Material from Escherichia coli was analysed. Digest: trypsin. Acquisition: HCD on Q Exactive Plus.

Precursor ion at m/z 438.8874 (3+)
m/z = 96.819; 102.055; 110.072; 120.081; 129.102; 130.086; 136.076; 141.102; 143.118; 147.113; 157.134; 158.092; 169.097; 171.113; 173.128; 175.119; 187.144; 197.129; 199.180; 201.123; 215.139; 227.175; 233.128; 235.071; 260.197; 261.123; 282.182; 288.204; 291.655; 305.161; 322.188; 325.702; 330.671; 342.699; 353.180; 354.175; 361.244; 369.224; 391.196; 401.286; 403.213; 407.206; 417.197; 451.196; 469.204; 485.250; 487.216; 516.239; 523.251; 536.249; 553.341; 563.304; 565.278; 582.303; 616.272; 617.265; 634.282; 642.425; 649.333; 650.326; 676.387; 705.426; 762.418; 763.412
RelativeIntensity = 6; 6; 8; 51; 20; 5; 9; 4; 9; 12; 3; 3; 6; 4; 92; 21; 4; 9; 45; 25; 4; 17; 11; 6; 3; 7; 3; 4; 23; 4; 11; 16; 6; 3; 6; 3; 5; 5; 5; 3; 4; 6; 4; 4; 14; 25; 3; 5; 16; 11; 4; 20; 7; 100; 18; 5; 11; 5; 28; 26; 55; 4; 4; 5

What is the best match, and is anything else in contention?
ENKDFVPYFR
Probability correct: 99%

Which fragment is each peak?
175.119 y1, 322.188 y2, 485.250 y3, 582.303 y4, 291.655 y4^2, 487.216 b4, 634.282 b5, 158.092 y1-17, 305.161 y2-17, 565.278 y4-17, 354.175 b3-18, 469.204 b4-18, 616.272 b5-18, 102.055 a1, 391.196 int. KDF, 120.081 imm. F, 136.076 imm. Y

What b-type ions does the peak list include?
b4 and b5.

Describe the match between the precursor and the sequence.
The error is 0.0 ppm, given a calculated m/z of 438.8874.

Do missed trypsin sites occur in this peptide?
After K3; 1 in total.

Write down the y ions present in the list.
y1, y2, y3 and y4.